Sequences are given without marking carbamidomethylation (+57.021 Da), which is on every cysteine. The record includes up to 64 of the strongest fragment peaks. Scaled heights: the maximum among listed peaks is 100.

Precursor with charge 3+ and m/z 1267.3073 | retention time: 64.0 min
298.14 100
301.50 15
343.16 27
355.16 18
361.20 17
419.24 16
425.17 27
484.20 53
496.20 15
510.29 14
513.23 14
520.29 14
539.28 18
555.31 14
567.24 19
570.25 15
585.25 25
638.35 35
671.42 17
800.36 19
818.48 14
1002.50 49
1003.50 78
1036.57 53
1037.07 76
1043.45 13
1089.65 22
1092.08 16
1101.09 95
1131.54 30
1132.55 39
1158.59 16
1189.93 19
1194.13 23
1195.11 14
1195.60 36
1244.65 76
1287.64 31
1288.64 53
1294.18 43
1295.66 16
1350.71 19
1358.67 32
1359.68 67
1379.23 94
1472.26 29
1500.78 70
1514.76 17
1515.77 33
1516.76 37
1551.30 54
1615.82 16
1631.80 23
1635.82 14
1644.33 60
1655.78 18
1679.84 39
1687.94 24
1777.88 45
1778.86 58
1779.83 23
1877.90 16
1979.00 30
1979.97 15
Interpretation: TNPEAGETGWGLVTADEPMRPGTTLESLAGLKTPFR - near certain
Theoretical neutral mass: 3798.8887 Da
Error: +3.0 ppm
Share of listed intensity explained: 58%
Order not shown by the fragments: T1-N2, P3-E4, P18-R20, P21-E26, S27-A29, G30-K32, P34-R36
Fragment matches: 419.24 y3, 520.29 y4, 818.48 y7, 1089.65 y10, 1687.94 y16, 1036.57 y19(2+), 1101.09 y20(2+), 1158.59 y21(2+), 1194.13 y22(2+), 1244.65 y23(2+), 1294.18 y24(2+), 1350.71 y25(2+), 1379.23 y26(2+), 1472.26 y27(2+), 1500.78 y28(2+), 1551.30 y29(2+), 1615.82 y30(2+), 1644.33 y31(2+), 1679.84 y32(2+), 1195.60 y34(3+), 513.23 b5, 570.25 b6, 800.36 b8, 1043.45 b10, 1092.08 y20-H2O(2+), 1635.82 y31-NH3(2+), 425.17 b4-NH3, 496.20 b5-NH3, 1631.80 b32-H2O(2+), 298.14 int. PEA, 355.16 int. PEAG, 484.20 int. PEAGE, 585.25 int. PEAGET, 1037.07 y19(2+)+i

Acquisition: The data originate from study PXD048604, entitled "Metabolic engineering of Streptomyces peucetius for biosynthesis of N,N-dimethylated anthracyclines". Biological source: Streptomyces peucetius subsp. caesius. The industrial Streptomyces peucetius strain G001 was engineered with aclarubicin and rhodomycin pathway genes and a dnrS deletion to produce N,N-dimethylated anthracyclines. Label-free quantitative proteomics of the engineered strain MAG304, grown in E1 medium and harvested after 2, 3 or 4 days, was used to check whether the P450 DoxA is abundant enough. Digestion protease: trypsin. Mass spectrometer: Q Exactive HF. Fragmentation method: HCD.